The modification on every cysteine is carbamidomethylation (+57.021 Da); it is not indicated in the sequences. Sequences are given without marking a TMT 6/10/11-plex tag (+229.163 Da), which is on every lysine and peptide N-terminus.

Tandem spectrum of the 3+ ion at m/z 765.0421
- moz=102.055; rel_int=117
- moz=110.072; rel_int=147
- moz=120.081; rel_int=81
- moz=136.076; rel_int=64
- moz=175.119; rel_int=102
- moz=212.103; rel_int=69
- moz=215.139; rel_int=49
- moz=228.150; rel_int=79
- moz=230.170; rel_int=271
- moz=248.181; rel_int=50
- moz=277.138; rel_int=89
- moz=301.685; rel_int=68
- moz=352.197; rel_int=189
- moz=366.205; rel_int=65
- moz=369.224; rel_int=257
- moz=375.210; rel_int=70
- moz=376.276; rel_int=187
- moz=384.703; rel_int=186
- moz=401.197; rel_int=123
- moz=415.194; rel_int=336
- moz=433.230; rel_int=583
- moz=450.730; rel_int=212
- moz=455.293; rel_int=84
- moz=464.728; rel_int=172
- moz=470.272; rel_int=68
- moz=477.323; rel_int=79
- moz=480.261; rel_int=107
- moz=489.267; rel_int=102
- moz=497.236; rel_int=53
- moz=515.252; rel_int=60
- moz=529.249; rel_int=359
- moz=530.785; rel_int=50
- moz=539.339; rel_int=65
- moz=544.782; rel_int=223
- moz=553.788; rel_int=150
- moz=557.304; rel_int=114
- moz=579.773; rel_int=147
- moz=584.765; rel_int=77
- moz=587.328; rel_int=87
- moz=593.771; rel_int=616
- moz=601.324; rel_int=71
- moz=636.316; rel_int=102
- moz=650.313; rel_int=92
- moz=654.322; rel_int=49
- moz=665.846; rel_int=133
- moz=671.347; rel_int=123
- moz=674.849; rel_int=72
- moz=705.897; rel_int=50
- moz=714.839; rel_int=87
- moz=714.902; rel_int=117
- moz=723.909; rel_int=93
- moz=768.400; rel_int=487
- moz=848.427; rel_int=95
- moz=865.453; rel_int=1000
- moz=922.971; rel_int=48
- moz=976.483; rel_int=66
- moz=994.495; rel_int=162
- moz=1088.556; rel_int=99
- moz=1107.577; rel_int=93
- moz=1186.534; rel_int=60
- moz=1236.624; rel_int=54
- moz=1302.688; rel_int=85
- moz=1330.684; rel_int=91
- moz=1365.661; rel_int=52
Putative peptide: RS[+79.9663]FEVEEIEPPNSTPPR, confident, 99%
Modified residues: phosphorylation on S2 | Monoisotopic mass: 2292.0990 Da | Matched intensity: 76% | Bond coverage: 13 of 16 | Protein: Septin-9 (Septin9, Q9QZR6) | Protein positions: 11-27 | Organism: Rattus norvegicus | Observed mass: 2292.104 Da
Assignments:
- moz=102.055; rel_int=117; ann=E immonium
- moz=110.072; rel_int=147; ann=?
- moz=120.081; rel_int=81; ann=F immonium
- moz=136.076; rel_int=64; ann=?
- moz=175.119; rel_int=102; ann=y1
- moz=212.103; rel_int=69; ann=PN internal
- moz=215.139; rel_int=49; ann=?
- moz=228.150; rel_int=79; ann=b2-H3PO4^2+
- moz=230.170; rel_int=271; ann=whole tag
- moz=248.181; rel_int=50; ann=?
- moz=277.138; rel_int=89; ann=b2^2+
- moz=301.685; rel_int=68; ann=b3-H3PO4^2+
- moz=352.197; rel_int=189; ann=y3-NH3
- moz=366.205; rel_int=65; ann=b4-H3PO4^2+
- moz=369.224; rel_int=257; ann=y3
- moz=375.210; rel_int=70; ann=?
- moz=376.276; rel_int=187; ann=?
- moz=384.703; rel_int=186; ann=y7^2+
- moz=401.197; rel_int=123; ann=?
- moz=415.194; rel_int=336; ann=b4^2+
- moz=433.230; rel_int=583; ann=y8^2+
- moz=450.730; rel_int=212; ann=?
- moz=455.293; rel_int=84; ann=b2-H3PO4
- moz=464.728; rel_int=172; ann=b5^2+
- moz=470.272; rel_int=68; ann=y4
- moz=477.323; rel_int=79; ann=?
- moz=480.261; rel_int=107; ann=b6-H3PO4^2+
- moz=489.267; rel_int=102; ann=?
- moz=497.236; rel_int=53; ann=PPNST internal
- moz=515.252; rel_int=60; ann=?
- moz=529.249; rel_int=359; ann=b6^2+
- moz=530.785; rel_int=50; ann=?
- moz=539.339; rel_int=65; ann=?
- moz=544.782; rel_int=223; ann=b7-H3PO4^2+
- moz=553.788; rel_int=150; ann=?
- moz=557.304; rel_int=114; ann=y5
- moz=579.773; rel_int=147; ann=?
- moz=584.765; rel_int=77; ann=b7-H2O^2+
- moz=587.328; rel_int=87; ann=?
- moz=593.771; rel_int=616; ann=b7^2+
- moz=601.324; rel_int=71; ann=b8-H3PO4^2+
- moz=636.316; rel_int=102; ann=?
- moz=650.313; rel_int=92; ann=b8^2+
- moz=654.322; rel_int=49; ann=y6-NH3
- moz=665.846; rel_int=133; ann=b9-H3PO4^2+
- moz=671.347; rel_int=123; ann=y6
- moz=674.849; rel_int=72; ann=?
- moz=705.897; rel_int=50; ann=?
- moz=714.839; rel_int=87; ann=b9^2+
- moz=714.902; rel_int=117; ann=?
- moz=723.909; rel_int=93; ann=?
- moz=768.400; rel_int=487; ann=y7
- moz=848.427; rel_int=95; ann=y8-NH3
- moz=865.453; rel_int=1000; ann=y8
- moz=922.971; rel_int=48; ann=?
- moz=976.483; rel_int=66; ann=y9-H2O
- moz=994.495; rel_int=162; ann=y9
- moz=1088.556; rel_int=99; ann=b7-H3PO4
- moz=1107.577; rel_int=93; ann=y10
- moz=1186.534; rel_int=60; ann=b7
- moz=1236.624; rel_int=54; ann=y11
- moz=1302.688; rel_int=85; ann=?
- moz=1330.684; rel_int=91; ann=b9-H3PO4
- moz=1365.661; rel_int=52; ann=y12

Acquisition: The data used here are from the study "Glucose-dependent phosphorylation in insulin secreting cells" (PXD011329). The origin of the sample is Rattus norvegicus. The sample: strain: INS-1E; material: cell lysate; medium: Krebs-Ringer bicarbonate HEPES buffer; extract: TiO2 phosphopeptide-enriched; multiplexed conditions: high glucose 16.7 mM and low glucose 2.5 mM at 5, 30 and 60 min. Protease: trypsin. Instrument of acquisition: LTQ Orbitrap Elite.